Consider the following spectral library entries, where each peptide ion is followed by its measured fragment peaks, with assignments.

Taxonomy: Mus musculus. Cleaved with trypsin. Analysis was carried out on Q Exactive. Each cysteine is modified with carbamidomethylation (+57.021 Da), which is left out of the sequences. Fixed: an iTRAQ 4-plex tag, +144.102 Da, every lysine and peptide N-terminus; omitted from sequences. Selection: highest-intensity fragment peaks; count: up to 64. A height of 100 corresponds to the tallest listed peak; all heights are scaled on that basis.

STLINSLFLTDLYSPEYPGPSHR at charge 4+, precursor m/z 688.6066
110.07 5 "imm(H)"
120.08 48 "imm(F)"
136.08 36 "imm(Y)"
145.11 4 "cleaved tag"
175.12 15 "y1"
184.07 7
185.09 5 "int. SP"
199.11 7 "int. PE-CO"
201.12 8 "int. SL"
215.14 4 "int. TL"
217.08 10 "int. TD"
223.11 4 "int. YS-CO"
227.10 21 "int. PE"
229.12 4 "int. DL"
233.16 16 "int. LF-CO"
249.16 6 "int. LY-CO"
251.10 6 "int. YS"
261.16 10 "int. LF"
277.16 4 "int. LY"
279.13 14
291.21 6
312.15 8 "int. LTD-H2O"
312.18 5 "y2"
314.13 10 "int. SPE"
325.67 13 "y6^2"
330.17 23 "int. LTD"
333.19 10 "b2"
371.71 19
380.72 13
390.17 8 "int. PEY"
402.25 10
407.20 4 "y7^2"
418.28 14 "a3"
428.26 8 "b3-H2O"
446.27 56 "b3"
476.23 4 "int. PGPSH"
477.23 4 "int. FLTD"
496.26 10 "y4"
520.25 9 "y9^2"
531.36 5 "a4"
553.28 17 "y5"
559.36 44 "b4"
563.77 4 "y10^2"
590.31 6
633.31 10 "y6-NH3"
650.34 100 "y6"
673.40 35 "b5"
732.44 4 "a6"
742.42 39 "b6-H2O"
760.43 44 "b6"
792.38 6
813.40 31 "y7"
855.51 22 "b7-H2O"
873.52 16 "b7"
933.33 4
942.44 8 "y8"
961.32 5
1020.59 11 "b8"
1021.60 4
1039.50 59 "y9"
1070.39 14
1098.38 9
1126.53 36 "y10"
1289.59 15 "y11"
ID confidence: confident

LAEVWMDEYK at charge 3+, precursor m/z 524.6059
102.06 9 "imm(E)"
104.05 22 "imm(M)"
110.07 8
120.08 53
130.07 24
132.08 6
133.06 6
136.08 38 "imm(Y)"
145.11 21 "cleaved tag"
159.09 89 "imm(W)"
165.05 6
175.12 29
182.08 10
187.09 17
217.08 10
232.14 19
233.13 9
247.07 8 "int. MD"
247.11 8
255.15 14
258.19 13 "b1"
259.15 8
261.12 12
262.15 9
274.15 13
278.17 12
291.21 75 "y1"
329.23 8 "b2"
387.24 12
395.21 15
404.30 6
423.20 6
430.28 10 "a3"
434.20 9
452.28 8
454.28 59 "y2"
458.27 100 "b3"
486.30 10
496.25 18
504.60 13
507.23 8
517.24 8
529.35 12 "a4"
529.81 7
535.25 6
535.31 10
557.34 89 "b4"
565.31 17 "y3-H2O"
580.31 6
583.32 28 "y3"
599.82 6
614.36 6
669.33 6
688.36 49
698.35 48 "y4"
699.43 12
713.38 10
715.43 11 "a5"
743.42 12 "b5"
779.41 8
787.41 13
801.45 7
802.45 9
829.39 15 "y5"
ID confidence: confident